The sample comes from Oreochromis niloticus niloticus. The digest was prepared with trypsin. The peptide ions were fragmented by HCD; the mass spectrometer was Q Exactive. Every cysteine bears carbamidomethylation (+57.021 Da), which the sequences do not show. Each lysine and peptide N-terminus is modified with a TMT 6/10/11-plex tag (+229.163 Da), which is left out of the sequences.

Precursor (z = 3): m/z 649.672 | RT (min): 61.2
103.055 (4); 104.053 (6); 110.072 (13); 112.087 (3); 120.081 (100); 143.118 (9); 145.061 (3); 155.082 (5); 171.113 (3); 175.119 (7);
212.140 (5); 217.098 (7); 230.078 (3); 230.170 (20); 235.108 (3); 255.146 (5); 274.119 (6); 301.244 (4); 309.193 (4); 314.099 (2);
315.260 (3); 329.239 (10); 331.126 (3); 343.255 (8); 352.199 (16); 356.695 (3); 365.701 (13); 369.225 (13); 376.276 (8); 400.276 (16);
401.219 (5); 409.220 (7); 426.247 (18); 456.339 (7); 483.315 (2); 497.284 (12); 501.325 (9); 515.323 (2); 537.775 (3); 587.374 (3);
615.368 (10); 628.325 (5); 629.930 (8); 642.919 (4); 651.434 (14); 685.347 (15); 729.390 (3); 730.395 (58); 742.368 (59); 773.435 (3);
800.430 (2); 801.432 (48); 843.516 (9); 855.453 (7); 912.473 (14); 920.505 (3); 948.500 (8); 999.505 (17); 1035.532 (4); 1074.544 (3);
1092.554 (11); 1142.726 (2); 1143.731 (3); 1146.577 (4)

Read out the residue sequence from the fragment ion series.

Neutral mass 1945.994 Da (precursor m/z 649.672, 3+).

y series from the C-terminal end, starting value H2O + H+ (19.018):
y1 175.119: +156.101 = R
y3 369.225: +194.106 = perhaps P + P
y4 426.247: +57.022 = G
y5 497.284: +71.037 = A
y6 628.325: +131.041 = M
y7 685.347: +57.022 = G
y8 742.368: +57.021 = G
y9 855.453: +113.085 = L/I
y10 912.473: +57.020 = G
y11 999.505: +87.032 = S
y12 1146.577: +147.072 = F
The whole peptide (MH+) lies 800.42 above the last y ion, matching a gap that this step does not resolve

The b series is read from the N-terminus and starts from a proton (1.007):
b1 329.239: +328.232 = V with the terminal +229.16
b2 400.276: +71.037 = A
b3 501.325: +101.049 = T
b4 615.368: +114.043 = N
b5 730.395: +115.027 = D
b6 801.432: +71.037 = A
b7 948.500: +147.068 = F
b8 1035.532: +87.032 = S
b9 1092.554: +57.022 = G

The steps fix VATNDAFSGLGGMAG(194.106 Da)R, where a mass stands for residues that they leave open. L stands for leucine or isoleucine, which have the same mass.

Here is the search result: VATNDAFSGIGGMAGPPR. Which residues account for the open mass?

Gap 194.106 -> PP (194.106)
Peptide mass: 1945.988 Da (calculated).

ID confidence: very high, 99%
Ion assignments:
| m/z | ion |
|---|---|
| 104.05 | imm M |
| 112.09 | imm R-NH3 |
| 120.08 | imm F |
| 143.12 | internal GI-CO |
| 145.06 | internal SG |
| 155.08 | internal GP |
| 171.11 | internal GI |
| 175.12 | y(1) |
| 217.10 | internal FS-H2O |
| 230.08 | internal ND |
| 230.17 | tag ion |
| 235.11 | internal FS |
| 255.15 | y(2)-NH3 |
| 301.24 | a(1) |
| 329.24 | b(1) |
| 331.13 | internal TND |
| 352.20 | y(3)-NH3 |
| 369.23 | y(3) |
| 400.28 | b(2) |
| 409.22 | y(4)-NH3 |
| 426.25 | y(4) |
| 483.32 | b(3)-H2O |
| 497.28 | y(5) |
| 501.33 | b(3) |
| 587.37 | a(4) |
| 615.37 | b(4) |
| 628.33 | y(6) |
| 685.35 | y(7) |
| 730.40 | b(5) |
| 742.37 | y(8) |
| 773.44 | a(6) |
| 801.43 | b(6) |
| 855.45 | y(9) |
| 912.47 | y(10) |
| 920.51 | a(7) |
| 948.50 | b(7) |
| 999.51 | y(11) |
| 1035.53 | b(8) |
| 1074.54 | b(9)-H2O |
| 1092.55 | b(9) |
| 1146.58 | y(12) |